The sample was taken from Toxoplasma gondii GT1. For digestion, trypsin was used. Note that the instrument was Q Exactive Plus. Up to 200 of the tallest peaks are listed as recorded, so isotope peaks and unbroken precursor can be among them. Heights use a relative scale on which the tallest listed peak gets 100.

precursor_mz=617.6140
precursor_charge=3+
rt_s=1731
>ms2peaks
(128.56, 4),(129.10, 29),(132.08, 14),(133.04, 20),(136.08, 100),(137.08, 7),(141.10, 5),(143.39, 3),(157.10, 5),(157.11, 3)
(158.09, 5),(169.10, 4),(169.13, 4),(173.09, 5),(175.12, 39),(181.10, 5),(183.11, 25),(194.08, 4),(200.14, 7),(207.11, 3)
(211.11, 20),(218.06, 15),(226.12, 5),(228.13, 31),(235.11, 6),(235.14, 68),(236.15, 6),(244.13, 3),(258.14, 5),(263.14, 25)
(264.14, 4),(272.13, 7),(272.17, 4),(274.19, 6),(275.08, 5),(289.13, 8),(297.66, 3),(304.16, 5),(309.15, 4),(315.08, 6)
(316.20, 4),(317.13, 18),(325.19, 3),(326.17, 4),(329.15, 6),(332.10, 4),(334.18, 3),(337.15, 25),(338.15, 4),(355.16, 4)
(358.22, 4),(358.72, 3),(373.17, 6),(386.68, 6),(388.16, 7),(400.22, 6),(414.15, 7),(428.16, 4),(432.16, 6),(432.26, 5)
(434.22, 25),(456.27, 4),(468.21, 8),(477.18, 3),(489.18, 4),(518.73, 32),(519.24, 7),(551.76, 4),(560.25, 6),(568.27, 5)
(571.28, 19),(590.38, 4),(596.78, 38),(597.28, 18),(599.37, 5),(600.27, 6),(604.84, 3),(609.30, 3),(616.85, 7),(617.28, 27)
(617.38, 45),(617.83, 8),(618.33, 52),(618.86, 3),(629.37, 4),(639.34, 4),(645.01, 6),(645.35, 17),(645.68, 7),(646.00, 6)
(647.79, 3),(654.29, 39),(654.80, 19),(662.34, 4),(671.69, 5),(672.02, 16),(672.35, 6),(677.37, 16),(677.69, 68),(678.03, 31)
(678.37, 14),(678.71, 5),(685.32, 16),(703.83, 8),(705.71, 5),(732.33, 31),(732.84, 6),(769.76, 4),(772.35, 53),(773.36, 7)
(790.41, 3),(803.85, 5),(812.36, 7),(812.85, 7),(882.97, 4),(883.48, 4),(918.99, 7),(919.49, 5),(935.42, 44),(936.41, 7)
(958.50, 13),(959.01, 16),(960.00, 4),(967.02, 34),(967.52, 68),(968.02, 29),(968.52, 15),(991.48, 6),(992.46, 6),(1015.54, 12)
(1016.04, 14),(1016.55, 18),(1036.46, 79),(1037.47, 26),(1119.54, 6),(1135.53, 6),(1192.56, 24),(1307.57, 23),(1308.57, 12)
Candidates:
1. LNC[Carbamidomethyl]GVDGVTYSNHC[Carbamidomethyl]VR: confident
Monoisotopic mass: 1849.8200 Da
Mass error: +0.1 ppm
Matched intensity: 49%
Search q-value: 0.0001
Protein match: Protease inhibitor PI2 (TGGT1_208450, A0A125YJP6)
Location: 122-137
Order taken from the database: L1-N2
Assignments:
ion	m/z
internal GV-28	129.10
imm(C(cam))	133.04
imm(Y)	136.08
imm(Y) M+1	137.08
internal GV	157.10
y1-18	157.11
y1-17	158.09
y1	175.12
a2	200.14
b2-17	211.11
internal C[Carbamidomethyl]G	218.06
b2	228.13
internal GVT	258.14
internal GVD	272.13
y2	274.19
internal NC[Carbamidomethyl]	275.08
internal C[Carbamidomethyl]GV	317.13
internal GVDG	329.15
internal NC[Carbamidomethyl]G	332.10
internal DGVT	373.17
y6^2	386.68
b3	388.16
b4-17	428.16
internal C[Carbamidomethyl]GVD	432.16
y3	434.22
y7^2	468.21
y8^2	518.73
y8^2 M+1	519.24
y9^2	568.27
y4	571.28
y10^2	596.78
y10^2 M+1	597.28
y11^2	654.29
y11^2 M+1	654.80
y5	685.32
y12^2	703.83
y13^2	732.33
y13^2 M+1	732.84
y6	772.35
y6 M+1	773.36
y14-17^2	803.85
y14^2	812.36
y14^2 M+1	812.85
y7	935.42
y7 M+1	936.41
y8	1036.46
y8 M+1	1037.47
y9	1135.53
y10	1192.56
y11	1307.57
y11 M+1	1308.57